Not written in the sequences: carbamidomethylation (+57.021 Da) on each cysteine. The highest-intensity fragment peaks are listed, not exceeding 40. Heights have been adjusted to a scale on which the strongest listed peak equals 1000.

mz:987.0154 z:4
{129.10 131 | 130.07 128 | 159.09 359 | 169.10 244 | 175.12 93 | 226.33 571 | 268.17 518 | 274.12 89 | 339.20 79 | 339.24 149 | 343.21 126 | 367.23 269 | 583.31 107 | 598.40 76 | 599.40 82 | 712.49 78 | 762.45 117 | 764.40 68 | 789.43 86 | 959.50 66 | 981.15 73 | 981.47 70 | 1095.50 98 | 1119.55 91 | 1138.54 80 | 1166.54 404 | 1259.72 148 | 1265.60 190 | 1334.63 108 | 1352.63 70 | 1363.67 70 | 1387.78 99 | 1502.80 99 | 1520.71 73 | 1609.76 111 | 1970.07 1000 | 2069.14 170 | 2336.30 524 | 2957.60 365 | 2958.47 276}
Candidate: INNAHTIGCNAVSWAPAVVPGSLIDQPSGQKPNYIKK - 0.90
Mass error: -1.1 ppm; Backbone bonds with an ion: 12 of 36; Source protein: Protein SEC13 homolog (Sec13, Q5XFW8); Protein positions: 145-181; Precursor neutral mass: 3944.032 Da
Assigned peaks:
y1-H2O 129.10
imm(W) 159.09
int. AP 169.10
int. PAV 268.17
int. SW 274.12
int. APAV 339.20
int. PAVV 367.23
int. PGSLID 583.31
y6 762.45
b7 764.40
b10 1095.50
a11 1138.54
b11 1166.54
y11 1259.72
b12 1265.60
b13-H2O 1334.63
b13 1352.63
y12 1387.78
y13 1502.80
b14-H2O 1520.71
b15 1609.76
y18 1970.07
y19 2069.14
y22 2336.30

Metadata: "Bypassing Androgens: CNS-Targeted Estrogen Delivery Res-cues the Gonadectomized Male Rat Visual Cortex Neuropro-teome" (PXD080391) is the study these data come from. The sample material stems from Rattus norvegicus. Experimental condition: strain: Brown Norway; material: visual cortex; treatment: orchiectomy. The proteins had been digested by trypsin. The instrument in this experiment was Orbitrap Exploris 480.